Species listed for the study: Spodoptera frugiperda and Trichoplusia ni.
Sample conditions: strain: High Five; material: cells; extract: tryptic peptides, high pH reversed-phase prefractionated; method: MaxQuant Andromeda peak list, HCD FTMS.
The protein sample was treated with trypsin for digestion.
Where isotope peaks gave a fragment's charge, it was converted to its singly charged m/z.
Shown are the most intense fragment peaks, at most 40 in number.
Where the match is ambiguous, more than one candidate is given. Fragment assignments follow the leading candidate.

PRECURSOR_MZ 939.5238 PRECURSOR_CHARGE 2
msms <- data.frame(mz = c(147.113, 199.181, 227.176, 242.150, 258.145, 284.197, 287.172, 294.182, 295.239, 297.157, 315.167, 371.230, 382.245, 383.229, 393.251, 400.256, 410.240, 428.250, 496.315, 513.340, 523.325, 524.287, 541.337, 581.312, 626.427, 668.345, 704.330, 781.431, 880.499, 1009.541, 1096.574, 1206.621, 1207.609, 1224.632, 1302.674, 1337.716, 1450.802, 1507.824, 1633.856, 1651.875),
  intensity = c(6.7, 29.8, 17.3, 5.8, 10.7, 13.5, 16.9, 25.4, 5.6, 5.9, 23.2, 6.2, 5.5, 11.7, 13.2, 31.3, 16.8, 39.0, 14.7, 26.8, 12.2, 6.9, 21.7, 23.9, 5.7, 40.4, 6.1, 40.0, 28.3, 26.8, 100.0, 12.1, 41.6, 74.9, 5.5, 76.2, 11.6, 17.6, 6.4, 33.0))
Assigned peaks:
- y1, 147.113
- a2, 199.181
- b2, 227.176
- int LQ, 242.150
- int LGS, 258.145
- b3, 284.197
- y2, 294.182
- int LGSG, 315.167
- b4, 371.230
- y3, 393.251
- a5, 400.256
- b5-H2O, 410.240
- b5, 428.250
- a6, 513.340
- b6-H2O, 523.325
- y4, 524.287
- b6, 541.337
- y5, 581.312
- y6, 668.345
- y7, 781.431
- y8, 880.499
- y9, 1009.541
- y10, 1096.574
- y11-H2O, 1206.621
- y11-NH3, 1207.609
- y11, 1224.632
- y12, 1337.716
- y13, 1450.802
- y14, 1507.824
- y16-H2O, 1633.856
- y16, 1651.875
Putative IDs:
  ILGSGLLQSEVLSGMVFK	firm
Modifications: none | Theoretical neutral mass: 1877.0332 Da | Bond coverage: 16 of 17